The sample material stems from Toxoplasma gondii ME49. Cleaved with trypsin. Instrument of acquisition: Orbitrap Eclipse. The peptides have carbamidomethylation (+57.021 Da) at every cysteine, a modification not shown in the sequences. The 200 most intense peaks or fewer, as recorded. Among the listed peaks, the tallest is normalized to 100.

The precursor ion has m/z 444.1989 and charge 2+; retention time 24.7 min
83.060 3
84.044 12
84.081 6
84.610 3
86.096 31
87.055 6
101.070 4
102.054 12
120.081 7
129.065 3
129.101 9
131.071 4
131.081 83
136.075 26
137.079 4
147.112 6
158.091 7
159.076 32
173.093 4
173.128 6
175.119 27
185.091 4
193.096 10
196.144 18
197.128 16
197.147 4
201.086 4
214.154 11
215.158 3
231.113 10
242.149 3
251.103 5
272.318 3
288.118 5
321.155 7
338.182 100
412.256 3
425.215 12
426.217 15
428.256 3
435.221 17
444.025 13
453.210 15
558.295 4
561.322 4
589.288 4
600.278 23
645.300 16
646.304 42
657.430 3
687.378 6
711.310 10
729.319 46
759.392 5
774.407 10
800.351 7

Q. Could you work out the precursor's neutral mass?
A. Taking the proton mass 1.00728 off the m/z and then multiplying by 2 gives 886.383 Da.

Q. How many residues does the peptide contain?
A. Peptide length = 7 residues.

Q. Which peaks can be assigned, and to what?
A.
  175.119 y1 +R
  338.182 y2 +Y
  453.210 y3 +D
  600.278 y4 +F
  729.319 y5 +E
  800.351 y6 +A
  159.076 b2 +SA
  288.118 b3 +E
  158.091 y1-NH3
  321.155 y2-NH3
  711.310 y5-H2O
  131.081 a2
  173.093 int(AE-CO)
  201.086 int(AE)
  84.044 imm(E-H2O)
  102.054 imm(E)
  120.081 imm(F)
  136.075 imm(Y)
  137.079 imm(Y) 13C

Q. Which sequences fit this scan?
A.
#1 SAEFDYR: 0.99

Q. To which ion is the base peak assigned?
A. Assignment for m/z 338.182: y2, i.e. the last 2 residues (YR), charge 1+.

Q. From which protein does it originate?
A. WW domain protein (TGME49_306220, A0A125YQ80), residues 333 to 339.